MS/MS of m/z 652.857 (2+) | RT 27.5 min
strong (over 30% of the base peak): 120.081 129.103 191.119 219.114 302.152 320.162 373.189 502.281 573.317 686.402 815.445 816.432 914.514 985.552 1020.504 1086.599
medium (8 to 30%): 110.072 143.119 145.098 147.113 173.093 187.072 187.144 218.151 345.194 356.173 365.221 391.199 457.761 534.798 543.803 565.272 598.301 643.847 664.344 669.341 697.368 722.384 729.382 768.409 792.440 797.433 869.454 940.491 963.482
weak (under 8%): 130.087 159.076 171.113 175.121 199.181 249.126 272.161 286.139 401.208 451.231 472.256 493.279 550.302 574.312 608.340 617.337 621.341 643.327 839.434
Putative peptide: AFTAVEIAHFAK
Assignment confidence: very strong, 99%
Lower-ranked matches: -
Molecular formula: C62H93N15O16 | Monoisotopic mass: 1303.6925 Da | Backbone bonds with an ion: 11 of 11 | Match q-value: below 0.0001 | Source protein: Aminodeoxyfutalosine synthase (mqnE, Q727U8) | Residues: 146-157 | Protein's organism: Nitratidesulfovibrio vulgaris | Neutral mass: 1303.699 Da | Order not fixed by the main ion series: none
Explained peaks: 147.113: y1 | 218.151: y2 | 365.221: y3 | 502.281: y4 | 573.317: y5 | 686.402: y6 | 815.445: y7 | 914.514: y8 | 457.761: y8(2+) | 985.552: y9 | 493.279: y9(2+) | 1086.599: y10 | 543.803: y10(2+) | 617.337: y11(2+) | 219.114: b2 | 320.162: b3 | 391.199: b4 | 940.491: b9 | 129.103: y1-H2O | 130.087: y1-NH3 | 797.433: y7-H2O | 534.798: y10-H2O(2+) | 302.152: b3-H2O | 373.189: b4-H2O | 472.256: b5-H2O | 191.119: a2 | 643.847: prec-H2O(2+) | 143.119: internal AV-CO | 145.098: internal TA-CO | 171.113: internal AV | 173.093: internal TA | 249.126: internal FT | 272.161: internal TAV | 356.173: internal AHF | 401.208: internal TAVE | 451.231: internal EIAH | 110.072: immonium H | 120.081: immonium F

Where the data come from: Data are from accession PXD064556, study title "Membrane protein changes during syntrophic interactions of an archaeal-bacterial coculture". Organisms in this study: Nitratidesulfovibrio vulgaris str. Hildenborough and Methanococcus maripaludis S2. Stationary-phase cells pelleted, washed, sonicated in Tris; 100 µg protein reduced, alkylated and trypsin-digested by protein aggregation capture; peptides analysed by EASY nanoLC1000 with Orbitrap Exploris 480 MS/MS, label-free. Recorded for this sample: material: whole cells; medium: CCMA medium, anaerobic, 37 °C; time: stationary phase. Proteins were digested with trypsin. Instrument: Orbitrap Exploris 480 (fragmentation by HCD).